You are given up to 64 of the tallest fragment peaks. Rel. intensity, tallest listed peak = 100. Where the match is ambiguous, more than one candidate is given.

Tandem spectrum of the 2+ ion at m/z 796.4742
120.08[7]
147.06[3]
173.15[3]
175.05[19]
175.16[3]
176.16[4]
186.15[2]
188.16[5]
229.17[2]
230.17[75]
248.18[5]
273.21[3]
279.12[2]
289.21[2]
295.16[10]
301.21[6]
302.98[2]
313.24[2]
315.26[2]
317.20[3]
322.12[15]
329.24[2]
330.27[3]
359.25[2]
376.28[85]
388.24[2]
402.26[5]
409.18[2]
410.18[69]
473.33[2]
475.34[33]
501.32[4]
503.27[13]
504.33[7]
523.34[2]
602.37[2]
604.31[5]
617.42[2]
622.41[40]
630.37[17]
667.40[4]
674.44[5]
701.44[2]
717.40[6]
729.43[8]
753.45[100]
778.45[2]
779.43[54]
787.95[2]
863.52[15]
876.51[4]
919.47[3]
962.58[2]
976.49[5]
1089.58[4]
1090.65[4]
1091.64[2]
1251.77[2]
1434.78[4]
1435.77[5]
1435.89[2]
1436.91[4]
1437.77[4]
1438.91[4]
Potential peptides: {"(+229.16)-ATVEVPVGSFK(+229.16)": "confident"}
Mods: a TMT 6/10/11-plex tag on the N-terminus and a TMT 6/10/11-plex tag on K11; Calculated mass: 1590.9387 Da; Error: -3.0 ppm; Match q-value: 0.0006; From protein: Plectin (PLEC, A0A9L0RSR0); Location: 3467-3477; Species: Equus caballus; Residues whose order the peaks leave open: P6-V7, G8-S9
What each peak is:
- immonium F, 120.08
- cleaved tag, 230.17
- a1, 273.21
- b1, 301.21
- y1-NH3, 359.25
- y1, 376.28
- b2, 402.26
- a3, 473.33
- b3, 501.32
- y2, 523.34
- a4, 602.37
- b4, 630.37
- y4, 667.40
- a5, 701.44
- b5, 729.43
- y6, 863.52
- y7, 962.58
- y8, 1091.64

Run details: The analysed material came from Equus caballus. Sample conditions: strain: Warmblood; material: gluteus medius muscle; mixed groups: myofibrillar myopathy and control horses in one TMT10 set; extract: RIPA buffer protein extract, tryptic peptides. The protease used was trypsin. The peptides were measured on Q Exactive HF.